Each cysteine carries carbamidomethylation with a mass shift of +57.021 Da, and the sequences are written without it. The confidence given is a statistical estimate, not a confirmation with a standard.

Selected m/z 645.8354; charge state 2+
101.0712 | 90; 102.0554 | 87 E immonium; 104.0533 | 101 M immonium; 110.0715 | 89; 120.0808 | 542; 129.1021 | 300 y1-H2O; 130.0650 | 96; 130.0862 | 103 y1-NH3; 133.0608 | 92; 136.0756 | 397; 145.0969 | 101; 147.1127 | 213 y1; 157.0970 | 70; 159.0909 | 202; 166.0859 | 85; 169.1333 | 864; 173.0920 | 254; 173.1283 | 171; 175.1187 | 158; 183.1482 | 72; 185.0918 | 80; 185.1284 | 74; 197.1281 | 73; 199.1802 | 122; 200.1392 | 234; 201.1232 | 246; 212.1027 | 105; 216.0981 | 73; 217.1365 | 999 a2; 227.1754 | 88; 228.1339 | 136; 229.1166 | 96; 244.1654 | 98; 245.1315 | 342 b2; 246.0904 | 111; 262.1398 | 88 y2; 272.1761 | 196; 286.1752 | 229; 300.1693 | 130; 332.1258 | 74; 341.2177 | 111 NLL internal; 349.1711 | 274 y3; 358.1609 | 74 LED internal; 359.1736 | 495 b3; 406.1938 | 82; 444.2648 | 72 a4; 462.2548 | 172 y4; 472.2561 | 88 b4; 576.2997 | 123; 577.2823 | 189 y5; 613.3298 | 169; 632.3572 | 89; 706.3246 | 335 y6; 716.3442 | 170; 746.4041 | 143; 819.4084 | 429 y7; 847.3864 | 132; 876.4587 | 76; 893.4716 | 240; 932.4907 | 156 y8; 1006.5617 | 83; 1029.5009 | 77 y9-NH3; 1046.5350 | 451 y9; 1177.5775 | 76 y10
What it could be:
1) LMNLLEDISDK (very strong)
PTMs: none
Chemical formula: C55H95N13O20S
Intensity explained: 44%
Backbone bonds with an ion: 10 of 10
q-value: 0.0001
Species: Arabidopsis thaliana
Neutral mass: 1289.656 Da
Apparently also in the isolation window: TALLFVAGLGSDK [z=2] - b2 173.0920, b3 286.1752, y4 406.1938, y6 576.2997, y8 746.4041, y9 893.4716, y10 1006.5617

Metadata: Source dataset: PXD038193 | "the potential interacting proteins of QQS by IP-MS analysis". Origin (species): Arabidopsis thaliana. Sample details: material: anthers; time: flower stage 12-15; genotype: QQS overexpression (35S:QQS-Flag); extract: anti-FLAG immunoprecipitation. enzyme=trypsin. Instrument used: LTQ. Fragmentation used: HCD.